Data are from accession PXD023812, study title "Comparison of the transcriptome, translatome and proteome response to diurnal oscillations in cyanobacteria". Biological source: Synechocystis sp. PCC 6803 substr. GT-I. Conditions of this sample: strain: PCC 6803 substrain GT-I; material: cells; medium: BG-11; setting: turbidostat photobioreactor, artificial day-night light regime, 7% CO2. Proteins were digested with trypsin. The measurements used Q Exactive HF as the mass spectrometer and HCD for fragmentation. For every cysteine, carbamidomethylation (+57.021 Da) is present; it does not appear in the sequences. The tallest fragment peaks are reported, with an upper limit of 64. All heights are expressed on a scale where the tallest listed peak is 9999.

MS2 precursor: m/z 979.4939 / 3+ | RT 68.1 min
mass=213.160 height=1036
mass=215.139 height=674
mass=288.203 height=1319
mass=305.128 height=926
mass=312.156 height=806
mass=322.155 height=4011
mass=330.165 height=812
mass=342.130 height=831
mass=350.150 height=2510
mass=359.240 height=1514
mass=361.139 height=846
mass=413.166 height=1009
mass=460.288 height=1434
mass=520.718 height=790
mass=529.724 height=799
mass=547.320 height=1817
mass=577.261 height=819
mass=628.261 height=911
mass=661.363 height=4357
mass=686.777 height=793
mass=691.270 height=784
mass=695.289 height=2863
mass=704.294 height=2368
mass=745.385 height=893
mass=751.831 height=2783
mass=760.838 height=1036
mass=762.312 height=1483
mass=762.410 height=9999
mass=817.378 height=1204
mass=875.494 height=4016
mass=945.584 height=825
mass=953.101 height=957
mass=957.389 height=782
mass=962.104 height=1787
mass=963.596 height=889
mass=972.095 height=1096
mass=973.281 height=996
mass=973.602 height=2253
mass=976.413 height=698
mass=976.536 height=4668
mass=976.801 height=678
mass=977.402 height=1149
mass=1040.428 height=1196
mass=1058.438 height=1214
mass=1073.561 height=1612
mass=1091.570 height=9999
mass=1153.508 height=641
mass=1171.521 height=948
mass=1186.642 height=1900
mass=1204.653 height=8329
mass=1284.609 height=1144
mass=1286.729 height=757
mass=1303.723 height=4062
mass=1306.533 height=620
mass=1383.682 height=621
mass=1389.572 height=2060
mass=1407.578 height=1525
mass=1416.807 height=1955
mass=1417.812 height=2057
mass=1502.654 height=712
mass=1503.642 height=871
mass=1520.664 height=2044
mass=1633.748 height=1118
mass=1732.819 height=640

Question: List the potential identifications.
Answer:
* WYPDEASQSNQTLLVLDTLTNSTALR (very strong)

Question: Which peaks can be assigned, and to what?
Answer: 288.203 y2, 359.240 y3, 460.288 y4, 547.320 y5, 661.363 y6, 762.410 y7, 875.494 y8, 976.536 y9, 1091.570 y10, 1204.653 y11, 1303.723 y12, 1416.807 y13, 350.150 b2, 691.270 b5, 762.312 b6, 977.402 b8, 1306.533 b11, 1407.578 b12, 1520.664 b13, 1633.748 b14, 1732.819 b15, 745.385 y7-NH3, 1073.561 y10-H2O, 1186.642 y11-H2O, 1389.572 b12-H2O, 1502.654 b13-H2O, 1503.642 b13-NH3, 322.155 a2, 213.160 int LV, 215.139 int TL, 312.156 int LDT-H2O, 330.165 int LDT, 342.130 int PDE, 413.166 int PDEA, 628.261 int PDEASQ, 1417.812 y13 M+1

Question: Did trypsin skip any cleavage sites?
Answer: No site was missed.

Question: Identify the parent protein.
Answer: Sll1390 protein (sll1390, P74145), residues 118 to 143.

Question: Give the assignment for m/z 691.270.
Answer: The signal at m/z 691.270 is annotated b5: the first 5 residues (WYPDE), charge 1+.

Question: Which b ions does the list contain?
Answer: b2, b5, b6, b8, b11, b12, b13, b14 and b15.